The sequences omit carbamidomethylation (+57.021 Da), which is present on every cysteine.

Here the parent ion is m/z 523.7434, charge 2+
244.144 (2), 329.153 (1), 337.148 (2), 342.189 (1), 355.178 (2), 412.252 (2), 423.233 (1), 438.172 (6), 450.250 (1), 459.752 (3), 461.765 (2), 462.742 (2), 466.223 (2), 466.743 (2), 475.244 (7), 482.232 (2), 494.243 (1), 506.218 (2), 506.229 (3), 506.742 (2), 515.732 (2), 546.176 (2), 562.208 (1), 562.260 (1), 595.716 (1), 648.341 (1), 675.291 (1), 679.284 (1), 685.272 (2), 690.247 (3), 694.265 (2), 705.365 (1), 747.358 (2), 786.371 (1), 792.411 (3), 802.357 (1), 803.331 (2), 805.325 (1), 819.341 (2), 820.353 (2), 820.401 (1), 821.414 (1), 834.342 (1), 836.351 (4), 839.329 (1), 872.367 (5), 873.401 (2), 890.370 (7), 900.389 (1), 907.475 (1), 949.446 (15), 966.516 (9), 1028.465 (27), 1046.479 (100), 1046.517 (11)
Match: RSQIYGS[Phospho]R
Probability correct: 85%
Close rivals: RSQIY[Phospho]GSR (5%)
Modifications: phosphorylation on S7; Calculated mass: 1045.4706 Da; Precursor error: +1.6 ppm; Bond coverage: 7 of 7; Order not fixed by the main ion series: none
Marked peaks under the best match:
b_2	244.144
b_3-NH3	355.178
y_4	562.208
b_5	648.341
y_5	675.291
b_6	705.365
y_7-H3PO4	792.411
y_6	803.331
b_7	872.367
y_7	890.370
p	1046.479

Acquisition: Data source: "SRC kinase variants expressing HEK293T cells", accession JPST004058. Organism(s): Homo sapiens. Experimental condition: strain: HEK293T; material: cell lysate; extract: TiO2 phosphopeptide enrichment. Cleaved with trypsin.